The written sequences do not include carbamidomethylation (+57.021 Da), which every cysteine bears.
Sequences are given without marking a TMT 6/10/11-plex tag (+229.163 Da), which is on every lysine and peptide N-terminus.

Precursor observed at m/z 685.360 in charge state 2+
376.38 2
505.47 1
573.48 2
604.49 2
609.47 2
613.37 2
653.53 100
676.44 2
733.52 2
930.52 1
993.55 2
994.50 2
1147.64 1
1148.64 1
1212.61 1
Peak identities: 376.38 -> y1 | 505.47 -> y2 | 604.49 -> y3
Shortlist:
* M[Oxidation]MEEVEK (highly likely)
Formula: C52[13C]8H102N10[15N]2O19S2 | Precursor neutral mass: 1368.705 Da

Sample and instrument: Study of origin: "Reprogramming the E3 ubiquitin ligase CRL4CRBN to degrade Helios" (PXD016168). The sample was taken from Homo sapiens. Sample conditions: run type: fraction series; strain: Jurkat; material: cells; health: T-cell acute lymphoblastic leukemia cell line; time: 4 hours; tmt channels: vehicle (DMSO) x3, ALV1 1 µM, ALV2 1 µM; fraction: 24. Proteolytic enzyme: trypsin. Fragment spectra were generated by CID and measured on Orbitrap Fusion Lumos. Fragment masses are of low resolution, good to about 0.5 m/z.